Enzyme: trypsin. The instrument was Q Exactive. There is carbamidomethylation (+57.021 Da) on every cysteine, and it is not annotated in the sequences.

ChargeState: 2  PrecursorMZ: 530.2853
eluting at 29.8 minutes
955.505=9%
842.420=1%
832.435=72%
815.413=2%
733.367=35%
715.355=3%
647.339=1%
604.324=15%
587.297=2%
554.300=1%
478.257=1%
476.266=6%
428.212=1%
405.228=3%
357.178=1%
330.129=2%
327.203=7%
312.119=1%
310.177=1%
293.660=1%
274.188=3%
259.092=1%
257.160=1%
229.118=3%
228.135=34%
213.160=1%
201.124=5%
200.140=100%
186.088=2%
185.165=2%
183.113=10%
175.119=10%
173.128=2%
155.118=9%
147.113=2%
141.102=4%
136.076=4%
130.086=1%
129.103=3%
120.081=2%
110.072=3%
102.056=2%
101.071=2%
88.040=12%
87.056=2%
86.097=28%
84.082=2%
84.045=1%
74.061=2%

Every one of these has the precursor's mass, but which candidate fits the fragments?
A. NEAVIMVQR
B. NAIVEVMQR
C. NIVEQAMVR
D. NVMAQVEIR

NIVEQAMVR (C).

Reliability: near certain
Assignments:
m/z 200.140: a(2)
m/z 832.435: y(7)
m/z 733.367: y(6)
m/z 228.135: b(2)
m/z 86.097: imm L/I
m/z 604.324: y(5)
m/z 175.119: y(1)
m/z 327.203: b(3)
m/z 476.266: y(4)
m/z 201.124: internal VE-28
m/z 229.118: internal VE
m/z 405.228: y(3)
m/z 715.355: y(6)-18
m/z 274.188: y(2)
m/z 185.165: internal IV-28
m/z 815.413: y(7)-17
m/z 87.056: a(1)
m/z 587.297: y(5)-17
m/z 102.056: imm E
m/z 101.071: imm Q
m/z 84.045: imm E-18
m/z 213.160: internal IV
m/z 357.178: internal VEQ
m/z 257.160: y(2)-17
m/z 428.212: internal VEQA
m/z 310.177: b(3)-17